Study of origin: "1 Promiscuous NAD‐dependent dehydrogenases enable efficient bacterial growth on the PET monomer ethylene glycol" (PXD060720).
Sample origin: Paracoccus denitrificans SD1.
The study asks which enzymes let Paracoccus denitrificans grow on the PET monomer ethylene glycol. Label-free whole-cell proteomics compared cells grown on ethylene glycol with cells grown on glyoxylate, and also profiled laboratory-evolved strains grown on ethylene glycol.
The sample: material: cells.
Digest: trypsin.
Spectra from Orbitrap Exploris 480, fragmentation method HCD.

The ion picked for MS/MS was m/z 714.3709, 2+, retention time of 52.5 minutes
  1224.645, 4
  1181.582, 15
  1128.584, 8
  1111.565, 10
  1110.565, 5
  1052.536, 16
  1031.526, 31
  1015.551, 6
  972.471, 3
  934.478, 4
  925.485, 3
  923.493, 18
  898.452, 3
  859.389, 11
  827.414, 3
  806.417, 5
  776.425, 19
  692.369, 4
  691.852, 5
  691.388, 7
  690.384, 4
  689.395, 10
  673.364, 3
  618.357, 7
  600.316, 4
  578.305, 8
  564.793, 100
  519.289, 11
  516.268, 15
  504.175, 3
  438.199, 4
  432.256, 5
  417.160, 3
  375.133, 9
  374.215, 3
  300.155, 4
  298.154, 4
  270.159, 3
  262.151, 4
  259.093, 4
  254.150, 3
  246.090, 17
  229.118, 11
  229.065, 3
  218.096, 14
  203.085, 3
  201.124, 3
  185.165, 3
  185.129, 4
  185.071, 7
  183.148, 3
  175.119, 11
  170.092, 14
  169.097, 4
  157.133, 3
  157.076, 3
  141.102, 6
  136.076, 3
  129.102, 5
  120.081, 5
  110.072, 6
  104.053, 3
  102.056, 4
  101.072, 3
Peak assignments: imm. Q (101.072); imm. F (120.081); internal AP-CO (141.102); internal AP (169.097); y1 (175.119); a2 (201.124); b2 (229.118); b3 (300.155); y4 (374.215); internal PPQD (438.199); y10++ (516.268); y11++ (564.793); y6 (578.305); y12++ (600.316); y7 (691.388); y8 (806.417); y9 (934.478); y10 (1031.526); y11-H2O (1110.565); y11-NH3 (1111.565); y11 (1128.584)
Best candidate: LDAPPQDLGFAGAR - high
Chemical formula: C63H98N18O20
Theoretical neutral mass: 1426.7205 Da
Protein match: Amino acid/amide ABC transporter substrate-binding protein, HAAT family (Pden_0026, A1AXZ9)
Location: 47-60
Protein's organism: Paracoccus denitrificans
Measured neutral mass: 1426.727 Da
Stretches of unproven order: L1-D2, G9-F10, A11-A13